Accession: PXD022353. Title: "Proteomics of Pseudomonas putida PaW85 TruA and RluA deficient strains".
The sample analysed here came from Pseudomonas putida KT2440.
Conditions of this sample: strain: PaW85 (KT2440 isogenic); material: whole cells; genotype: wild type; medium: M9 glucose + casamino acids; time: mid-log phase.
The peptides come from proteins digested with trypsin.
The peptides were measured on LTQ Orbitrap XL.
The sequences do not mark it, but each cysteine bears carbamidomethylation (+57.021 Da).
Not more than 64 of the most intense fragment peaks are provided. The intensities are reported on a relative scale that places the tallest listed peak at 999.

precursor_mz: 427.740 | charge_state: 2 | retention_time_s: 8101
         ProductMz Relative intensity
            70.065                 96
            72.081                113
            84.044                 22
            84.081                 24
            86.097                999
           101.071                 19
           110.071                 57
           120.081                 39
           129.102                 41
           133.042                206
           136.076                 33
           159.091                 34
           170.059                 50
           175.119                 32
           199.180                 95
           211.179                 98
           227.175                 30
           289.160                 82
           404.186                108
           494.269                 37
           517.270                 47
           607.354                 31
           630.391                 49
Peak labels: {"a1": 84.044, "immonium L/I": 86.097, "immonium Q": 101.071, "y1": 175.119, "internal-LL-CO": 199.180, "internal-LL": 227.175, "y2": 289.160, "y3": 404.186, "y4": 517.270}
Candidate sequences:
#1 [-17.0265]-QLLIDNR (prob. 0.98)
Modified residues: cyclisation to pyroglutamate on the N-terminus
Formula: C37H63N11O12
Intensity explained: 61%
Cleavages seen: 4 of 6
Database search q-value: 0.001
Precursor neutral mass: 853.465 Da